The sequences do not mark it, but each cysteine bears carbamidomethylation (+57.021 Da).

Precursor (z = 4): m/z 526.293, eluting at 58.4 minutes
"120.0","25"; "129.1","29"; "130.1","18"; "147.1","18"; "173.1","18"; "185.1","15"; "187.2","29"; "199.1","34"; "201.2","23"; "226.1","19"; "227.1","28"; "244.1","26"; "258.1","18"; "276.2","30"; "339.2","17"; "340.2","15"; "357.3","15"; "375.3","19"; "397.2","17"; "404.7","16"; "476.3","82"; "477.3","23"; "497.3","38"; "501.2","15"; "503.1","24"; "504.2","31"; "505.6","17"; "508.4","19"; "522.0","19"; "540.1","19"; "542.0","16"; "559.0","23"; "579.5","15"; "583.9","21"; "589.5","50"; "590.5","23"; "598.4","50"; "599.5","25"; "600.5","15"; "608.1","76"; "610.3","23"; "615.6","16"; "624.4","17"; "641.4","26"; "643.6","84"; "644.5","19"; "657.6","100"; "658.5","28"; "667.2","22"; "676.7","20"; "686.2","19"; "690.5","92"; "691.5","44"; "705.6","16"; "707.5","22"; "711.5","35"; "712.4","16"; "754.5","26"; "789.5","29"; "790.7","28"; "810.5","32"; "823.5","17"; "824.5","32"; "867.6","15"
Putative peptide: DKLFPERPSSGVVTITVEK (prob. 0.99)
Molecular formula: C94H156N24O30
Monoisotopic mass: 2101.1419 Da
Matched intensity: 42%
Bonds covered: 12 of 18
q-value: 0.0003
Peak identities: 120.0 [immonium F] | 147.1 [y1] | 227.1 [b2-17] | 244.1 [b2] | 276.2 [y2] | 339.2 [b3-18] | 357.3 [b3] | 375.3 [y3] | 476.3 [y4] | 477.3 [y4 13C] | 504.2 [b4] | 522.0 [precursor-18^4+] | 579.5 [b10^2+] | 589.5 [y5] | 590.5 [y5 13C] | 608.1 [b11^2+] | 657.6 [b12^2+] | 690.5 [y6] | 691.5 [y6 13C] | 789.5 [y7]

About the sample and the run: Origin (species): Toxoplasma gondii. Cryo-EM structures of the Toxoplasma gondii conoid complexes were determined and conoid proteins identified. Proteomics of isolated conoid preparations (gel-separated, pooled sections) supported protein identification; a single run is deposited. Digestion of the proteins employed trypsin. Source instrument: Orbitrap Eclipse. Fragments were measured at unit resolution, so match them within 0.5 m/z.